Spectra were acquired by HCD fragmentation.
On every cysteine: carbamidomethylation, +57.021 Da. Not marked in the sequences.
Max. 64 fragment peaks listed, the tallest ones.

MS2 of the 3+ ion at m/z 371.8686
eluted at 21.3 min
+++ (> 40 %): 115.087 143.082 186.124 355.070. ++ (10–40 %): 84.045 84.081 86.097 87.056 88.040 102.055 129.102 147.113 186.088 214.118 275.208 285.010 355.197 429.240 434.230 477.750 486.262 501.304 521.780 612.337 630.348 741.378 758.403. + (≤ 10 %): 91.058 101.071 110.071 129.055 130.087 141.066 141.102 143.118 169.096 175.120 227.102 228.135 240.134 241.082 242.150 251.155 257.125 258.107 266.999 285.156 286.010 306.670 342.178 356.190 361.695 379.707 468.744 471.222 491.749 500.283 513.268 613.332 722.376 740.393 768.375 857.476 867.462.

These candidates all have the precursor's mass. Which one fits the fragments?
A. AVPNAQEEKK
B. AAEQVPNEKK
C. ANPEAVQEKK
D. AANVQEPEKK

D, that is, AANVQEPEKK. Looking at matched b and y ions, we get 3 for A, 5 for B, 4 for C and 14 for D.

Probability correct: 99%
Ions assigned: 84.045 = immonium E-H2O, 84.081 = immonium K-NH3, 87.056 = immonium N, 101.071 = immonium Q, 102.055 = immonium E, 115.087 = a2, 129.102 = y1-H2O, 130.087 = y1-NH3, 143.082 = b2, 147.113 = y1, 186.088 = int(AN), 186.124 = int(NV-CO), 214.118 = int(NV), 227.102 = int(EP), 228.135 = int(VQ), 242.150 = y4-H2O++, 251.155 = y4++, 257.125 = b3, 258.107 = int(QE), 275.208 = y2, 285.156 = int(ANV), 306.670 = y5-H2O++, 342.178 = int(NVQ), 355.197 = int(PEK), 356.190 = b4, 379.707 = y6++, 429.240 = y7++, 471.222 = int(NVQE), 477.750 = y8-NH3++, 486.262 = y8++, 501.304 = y4, 513.268 = y9-NH3++, 521.780 = y9++, 612.337 = y5-H2O, 630.348 = y5, 740.393 = y6-H2O, 741.378 = y6-NH3, 758.403 = y6, 857.476 = y7